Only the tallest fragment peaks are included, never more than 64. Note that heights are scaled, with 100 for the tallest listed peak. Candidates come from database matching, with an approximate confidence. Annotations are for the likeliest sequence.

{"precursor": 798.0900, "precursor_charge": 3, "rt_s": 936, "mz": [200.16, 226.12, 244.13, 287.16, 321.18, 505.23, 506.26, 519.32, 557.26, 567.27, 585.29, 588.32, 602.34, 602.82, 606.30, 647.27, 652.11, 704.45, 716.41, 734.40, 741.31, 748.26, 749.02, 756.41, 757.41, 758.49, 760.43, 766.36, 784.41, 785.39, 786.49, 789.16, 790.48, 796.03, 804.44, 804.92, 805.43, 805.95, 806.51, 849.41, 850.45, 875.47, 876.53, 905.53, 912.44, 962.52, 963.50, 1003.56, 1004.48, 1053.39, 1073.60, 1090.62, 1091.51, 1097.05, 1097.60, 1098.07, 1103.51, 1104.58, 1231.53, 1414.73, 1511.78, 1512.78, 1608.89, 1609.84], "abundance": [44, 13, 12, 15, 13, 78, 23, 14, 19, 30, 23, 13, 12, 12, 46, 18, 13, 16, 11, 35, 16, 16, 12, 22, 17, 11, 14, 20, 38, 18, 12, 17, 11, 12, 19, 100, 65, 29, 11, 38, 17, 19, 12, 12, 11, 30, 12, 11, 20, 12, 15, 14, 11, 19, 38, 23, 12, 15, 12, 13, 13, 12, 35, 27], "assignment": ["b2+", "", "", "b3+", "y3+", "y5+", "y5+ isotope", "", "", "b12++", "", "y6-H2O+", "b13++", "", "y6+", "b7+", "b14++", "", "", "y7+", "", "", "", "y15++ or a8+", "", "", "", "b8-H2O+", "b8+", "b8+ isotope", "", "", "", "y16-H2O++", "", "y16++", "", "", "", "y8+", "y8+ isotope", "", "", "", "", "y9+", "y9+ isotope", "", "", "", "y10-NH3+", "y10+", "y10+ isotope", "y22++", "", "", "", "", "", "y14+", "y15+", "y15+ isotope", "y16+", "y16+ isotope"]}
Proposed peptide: AKSSTATHPPGPAVQLN[Deamidated]KTPSSSK (0.99)
Formula: C102H170N30O36; Theoretical neutral mass: 2391.2394 Da; Mass error: +3.7 ppm; Bonds covered: 15 of 23; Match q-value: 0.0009; Protein match: Ribosomal RNA processing protein 1 homolog B (RRP1B, Q14684); Protein positions: 659-682

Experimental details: The sample was sourced from Homo sapiens. Sample conditions: strain: HEK293A; material: cells; genotype: co-transfected NTD-RRP1B and CTD-PP1g split TurboID; treatment: biotin labeling; time: 4 h biotin labeling; extract: streptavidin affinity purification, on-bead digestion. Digestion: trypsin. Fragmentation was carried out by HCD, with LTQ Orbitrap as the instrument. Low-resolution MS/MS; allow 0.5 m/z on fragment masses.